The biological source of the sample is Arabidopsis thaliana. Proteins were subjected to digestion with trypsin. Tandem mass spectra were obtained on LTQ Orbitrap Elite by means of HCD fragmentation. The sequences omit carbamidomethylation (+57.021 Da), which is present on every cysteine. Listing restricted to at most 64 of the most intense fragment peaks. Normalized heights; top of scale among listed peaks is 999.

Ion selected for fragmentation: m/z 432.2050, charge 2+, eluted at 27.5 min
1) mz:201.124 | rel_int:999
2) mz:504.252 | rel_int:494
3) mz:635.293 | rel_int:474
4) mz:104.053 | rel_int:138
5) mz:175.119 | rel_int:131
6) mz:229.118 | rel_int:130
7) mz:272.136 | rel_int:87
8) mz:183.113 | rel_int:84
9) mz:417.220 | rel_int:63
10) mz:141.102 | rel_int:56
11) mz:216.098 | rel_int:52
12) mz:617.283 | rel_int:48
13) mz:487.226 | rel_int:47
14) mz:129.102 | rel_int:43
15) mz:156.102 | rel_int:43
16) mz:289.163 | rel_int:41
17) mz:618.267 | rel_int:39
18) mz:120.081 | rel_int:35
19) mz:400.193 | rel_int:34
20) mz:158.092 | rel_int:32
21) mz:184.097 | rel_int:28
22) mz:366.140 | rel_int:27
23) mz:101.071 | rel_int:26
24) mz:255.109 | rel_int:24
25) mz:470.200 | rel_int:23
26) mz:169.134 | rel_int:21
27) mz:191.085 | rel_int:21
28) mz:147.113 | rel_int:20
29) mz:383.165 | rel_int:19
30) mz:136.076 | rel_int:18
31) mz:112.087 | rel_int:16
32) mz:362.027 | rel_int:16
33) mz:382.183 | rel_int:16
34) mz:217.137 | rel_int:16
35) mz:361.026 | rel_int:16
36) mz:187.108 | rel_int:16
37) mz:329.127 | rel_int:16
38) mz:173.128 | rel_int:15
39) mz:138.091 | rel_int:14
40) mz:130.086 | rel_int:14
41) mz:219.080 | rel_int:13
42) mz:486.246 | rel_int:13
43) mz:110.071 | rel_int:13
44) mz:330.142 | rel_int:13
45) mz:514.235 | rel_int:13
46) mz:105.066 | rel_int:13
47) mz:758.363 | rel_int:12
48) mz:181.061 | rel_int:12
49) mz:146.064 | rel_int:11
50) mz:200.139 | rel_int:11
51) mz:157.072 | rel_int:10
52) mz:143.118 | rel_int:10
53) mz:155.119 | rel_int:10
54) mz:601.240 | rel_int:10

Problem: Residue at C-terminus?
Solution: Residue: arginine (R).

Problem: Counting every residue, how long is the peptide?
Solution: The peptide is 7 residues long.

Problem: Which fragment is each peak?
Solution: 175.119 [y1+]; 289.163 [y2+]; 417.220 [y3+]; 504.252 [y4+]; 635.293 [y5+]; 229.118 [b2+]; 158.092 [y1-NH3+]; 272.136 [y2-NH3+]; 400.193 [y3-NH3+]; 486.246 [y4-H2O+]; 487.226 [y4-NH3+]; 617.283 [y5-H2O+]; 618.267 [y5-NH3+]; 201.124 [a2+]; 191.085 [internal-MS-CO]; 216.098 [internal-SQ]; 219.080 [internal-MS]; 330.142 [internal-SQN]; 101.071 [imm. Q]; 104.053 [imm. M]; 112.087 [imm. R-NH3]

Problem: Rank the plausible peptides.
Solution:
* DLMSQNR	99%

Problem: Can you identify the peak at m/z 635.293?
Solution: m/z 635.293 = y5+; the last 5 residues (MSQNR), charge 1+.

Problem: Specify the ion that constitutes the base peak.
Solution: The peak at m/z 201.124 belongs to a2+, i.e. the first 2 residues (DL), charge 1+, minus CO.

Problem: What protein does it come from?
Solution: Endoribonuclease Dicer homolog 1 (DCL1, Q9SP32), residues 289 to 295 (not unique: other genes encoding it, 2).

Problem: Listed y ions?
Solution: y1, y2, y3, y4 and y5.